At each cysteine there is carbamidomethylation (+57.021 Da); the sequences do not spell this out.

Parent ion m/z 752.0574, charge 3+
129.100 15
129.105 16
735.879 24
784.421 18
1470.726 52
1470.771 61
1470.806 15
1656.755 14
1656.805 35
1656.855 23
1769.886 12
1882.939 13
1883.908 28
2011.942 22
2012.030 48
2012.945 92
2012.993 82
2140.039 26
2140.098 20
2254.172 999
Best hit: IKENLADPERADIFNPQAGR
Reliability: high
Also possible: n/a
Mods: none | Share of listed intensity explained: 16% | Bonds covered: 5 of 19 | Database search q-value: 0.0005 | Measured neutral mass: 2253.150 Da
Fragment matches: y13++ 735.88, b7 784.42, y13 1470.73, y15 1656.81, y16 1769.89, y17 1883.91, y18 2012.99

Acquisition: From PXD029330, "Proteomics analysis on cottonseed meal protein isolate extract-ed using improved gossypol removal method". The sample originates from Gossypium hirsutum. Sample details: material: cottonseed meal protein isolate; treatment: gossypol removal (phosphoric acid in ethanol). Proteins were digested with trypsin. MS instrument: TripleTOF 6600.